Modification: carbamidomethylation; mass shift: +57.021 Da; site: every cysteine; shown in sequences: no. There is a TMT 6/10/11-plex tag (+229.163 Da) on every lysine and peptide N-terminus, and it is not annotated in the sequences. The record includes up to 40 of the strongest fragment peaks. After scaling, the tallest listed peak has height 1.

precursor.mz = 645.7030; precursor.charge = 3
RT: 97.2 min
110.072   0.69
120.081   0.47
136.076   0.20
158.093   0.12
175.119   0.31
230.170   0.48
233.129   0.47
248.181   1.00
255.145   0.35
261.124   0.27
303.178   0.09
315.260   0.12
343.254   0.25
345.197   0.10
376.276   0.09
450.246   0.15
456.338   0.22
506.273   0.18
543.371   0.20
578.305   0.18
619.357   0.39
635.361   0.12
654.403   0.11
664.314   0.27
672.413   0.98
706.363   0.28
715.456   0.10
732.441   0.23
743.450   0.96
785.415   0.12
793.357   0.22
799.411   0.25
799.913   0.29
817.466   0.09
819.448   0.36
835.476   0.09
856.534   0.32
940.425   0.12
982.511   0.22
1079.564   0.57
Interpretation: ILSEALPYLQQFAGR
Estimated confidence: secure, 99%
Alternative assignments: none
Chemical formula: C87[13C]4H144N21[15N]O24
Error: +2.2 ppm
Share of listed intensity explained: 62%
Bond coverage: 13 of 14
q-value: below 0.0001
Protein match: Acetylglutamate kinase (argB, Q6V1L5)
Measured neutral mass: 1934.087 Da
What each peak is:
ion	m/z
y1	175.12
y3	303.18
y4	450.25
y5	578.31
y6	706.36
y7	819.45
y8	982.51
y9	1079.56
b1	343.25
b2	456.34
b3	543.37
b4	672.41
b5	743.45
b6	856.53
y1-NH3	158.09
b4-H2O	654.40
a1	315.26
a5	715.46
int(PY-CO)	233.13
int(PY)	261.12
imm(F)	120.08
imm(Y)	136.08
intact tag	230.17

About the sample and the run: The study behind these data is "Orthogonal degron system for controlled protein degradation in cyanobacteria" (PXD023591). The sample under study is from Synechococcus elongatus PCC 7942 = FACHB-805. Experimental condition: strain: PCC 7942; method: TMT labelling, nanoLC-MS/MS Q Exactive HF-X, HCD DDA; mixed conditions: uninduced, 2 h induced, 4 h induced degron system (3 replicates each). The sample was digested using trypsin.